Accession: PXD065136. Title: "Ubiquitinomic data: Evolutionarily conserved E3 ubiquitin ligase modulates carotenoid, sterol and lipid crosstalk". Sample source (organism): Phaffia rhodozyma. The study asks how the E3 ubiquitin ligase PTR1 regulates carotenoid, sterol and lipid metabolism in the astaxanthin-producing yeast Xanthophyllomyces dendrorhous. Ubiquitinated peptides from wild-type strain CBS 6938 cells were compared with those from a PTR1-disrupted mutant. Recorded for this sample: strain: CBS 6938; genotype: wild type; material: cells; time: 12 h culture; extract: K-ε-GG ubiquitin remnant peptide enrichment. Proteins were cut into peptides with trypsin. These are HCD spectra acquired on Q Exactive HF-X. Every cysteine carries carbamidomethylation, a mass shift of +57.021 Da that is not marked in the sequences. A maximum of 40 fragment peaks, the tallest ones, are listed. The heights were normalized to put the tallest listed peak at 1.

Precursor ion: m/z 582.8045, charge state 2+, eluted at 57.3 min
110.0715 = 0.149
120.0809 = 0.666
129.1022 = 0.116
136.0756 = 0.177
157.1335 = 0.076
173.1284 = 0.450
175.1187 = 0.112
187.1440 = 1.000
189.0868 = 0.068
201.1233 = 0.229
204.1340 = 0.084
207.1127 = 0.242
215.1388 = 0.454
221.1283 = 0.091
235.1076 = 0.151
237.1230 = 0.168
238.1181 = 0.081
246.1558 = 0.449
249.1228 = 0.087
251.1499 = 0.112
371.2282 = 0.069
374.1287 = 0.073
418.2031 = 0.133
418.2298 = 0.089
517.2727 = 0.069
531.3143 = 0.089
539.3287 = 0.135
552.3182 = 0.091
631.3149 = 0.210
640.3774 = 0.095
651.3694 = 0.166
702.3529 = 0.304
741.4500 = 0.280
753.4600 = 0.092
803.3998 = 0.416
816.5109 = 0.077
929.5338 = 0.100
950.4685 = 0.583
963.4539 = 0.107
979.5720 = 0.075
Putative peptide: TLFTANVGDAR
Match confidence: 0.99
Molecular formula: C50H81N15O17; Calculated mass: 1163.5935 Da; Mass error: +0.8 ppm; Matched intensity: 56%; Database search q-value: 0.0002; Protein match: Protein phosphatase (A0A0F7STJ1); Precursor neutral mass: 1163.594 Da
Matched peaks: 175.1187 y1; 246.1558 y2; 418.2031 y4; 517.2727 y5; 631.3149 y6; 702.3529 y7; 803.3998 y8; 950.4685 y9; 215.1388 b2; 187.1440 a2; 221.1283 int. FT-CO; 249.1228 int. FT; 120.0809 imm. F